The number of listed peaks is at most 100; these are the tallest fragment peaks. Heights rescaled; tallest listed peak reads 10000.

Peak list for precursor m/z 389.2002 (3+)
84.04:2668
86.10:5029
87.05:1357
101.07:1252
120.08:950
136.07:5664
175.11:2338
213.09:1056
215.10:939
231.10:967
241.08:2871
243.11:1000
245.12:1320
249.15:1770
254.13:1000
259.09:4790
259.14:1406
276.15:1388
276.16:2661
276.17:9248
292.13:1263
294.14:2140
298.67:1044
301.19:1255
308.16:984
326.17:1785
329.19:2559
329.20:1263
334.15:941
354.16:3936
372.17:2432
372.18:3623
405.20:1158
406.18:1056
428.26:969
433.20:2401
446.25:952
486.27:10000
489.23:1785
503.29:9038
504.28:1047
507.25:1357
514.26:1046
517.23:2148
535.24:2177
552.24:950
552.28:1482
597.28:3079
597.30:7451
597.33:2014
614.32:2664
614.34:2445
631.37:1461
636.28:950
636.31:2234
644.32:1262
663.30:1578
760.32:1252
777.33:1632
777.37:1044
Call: EELYQNLTR
Conf.: confident
Not ruled out: n/a
Precursor mass error: +1.1 ppm; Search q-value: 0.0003; Species: Homo sapiens; Precursor neutral mass: 1164.579 Da; Residues the ladder does not order: L3-Y4, T8-R9
What each peak is: y2 (276.17); y4 (503.29); b2 (259.09); b4 (535.24); b5 (663.30); b6 (777.33); y2-NH3 (259.14); y4-NH3 (486.27); y5-NH3 (614.32); b2-H2O (241.08); b3-H2O (354.16); b4-H2O (517.23); b6-NH3 (760.32); a2 (231.10); int(YQ) (292.13); immonium L/I (86.10); immonium N (87.05)

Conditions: The sample originates from Homo sapiens. Conditions of this sample: material: induced pluripotent stem cells; strain: 32R1-P32. Protease used: trypsin. Analysis was carried out on TripleTOF 5600.